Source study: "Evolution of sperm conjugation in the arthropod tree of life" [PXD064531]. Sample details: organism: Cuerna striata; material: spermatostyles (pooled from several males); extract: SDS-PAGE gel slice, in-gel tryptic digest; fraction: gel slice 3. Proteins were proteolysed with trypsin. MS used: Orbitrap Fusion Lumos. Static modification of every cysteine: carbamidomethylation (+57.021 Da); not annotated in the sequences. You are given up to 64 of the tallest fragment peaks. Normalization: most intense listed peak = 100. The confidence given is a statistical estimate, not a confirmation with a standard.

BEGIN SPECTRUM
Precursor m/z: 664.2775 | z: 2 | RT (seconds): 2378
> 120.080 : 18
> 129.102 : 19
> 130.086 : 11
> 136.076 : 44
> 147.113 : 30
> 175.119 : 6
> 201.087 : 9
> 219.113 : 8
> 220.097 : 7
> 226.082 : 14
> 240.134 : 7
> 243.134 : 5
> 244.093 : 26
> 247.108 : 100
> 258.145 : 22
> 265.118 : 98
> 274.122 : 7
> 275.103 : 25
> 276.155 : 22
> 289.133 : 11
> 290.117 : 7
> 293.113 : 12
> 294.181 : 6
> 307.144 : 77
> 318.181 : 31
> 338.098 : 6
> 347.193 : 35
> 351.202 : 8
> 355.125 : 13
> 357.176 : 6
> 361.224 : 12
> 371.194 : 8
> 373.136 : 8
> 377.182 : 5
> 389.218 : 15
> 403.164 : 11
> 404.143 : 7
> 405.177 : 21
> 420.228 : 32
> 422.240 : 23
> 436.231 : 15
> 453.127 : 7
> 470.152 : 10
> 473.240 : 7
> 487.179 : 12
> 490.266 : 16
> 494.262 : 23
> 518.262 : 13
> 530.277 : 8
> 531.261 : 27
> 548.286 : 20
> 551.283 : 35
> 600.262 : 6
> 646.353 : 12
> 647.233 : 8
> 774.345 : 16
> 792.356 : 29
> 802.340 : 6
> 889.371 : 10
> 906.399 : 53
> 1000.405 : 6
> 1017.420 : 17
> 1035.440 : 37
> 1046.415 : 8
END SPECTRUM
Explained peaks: y1 +K (147.113), y2 +C (307.144), y3 +L (420.228), y4 +Q (548.286), y6 +ED (792.356), y7 +N (906.399), y8 +E (1035.440), b2 +EY (293.113), y1-H2O (129.102), y1-NH3 (130.086), y2-H2O (289.133), y2-NH3 (290.117), y4-H2O (530.277), y4-NH3 (531.261), y6-H2O (774.345), y7-NH3 (889.371), b2-H2O (275.103), b3-H2O (404.143), b5-H2O (647.233), a2 (265.118), int EN-H2O (226.082), int EN (244.093), int LC (274.122), int ENE-H2O (355.125), int DQL (357.176), int ENE (373.136), int NEDQ (487.179), Imm-Y (136.076)
Candidates, best first: {"EYENEDQLCK": 0.99}
Chemical formula: C54H82N14O23S | Calculated monoisotopic mass: 1326.5398 Da | Intensity explained: 54% | Bond coverage: 7 of 9 | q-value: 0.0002 | Protein: Uncharacterized protein (g.16850, A0A1B6FCE2) | Location: 223-232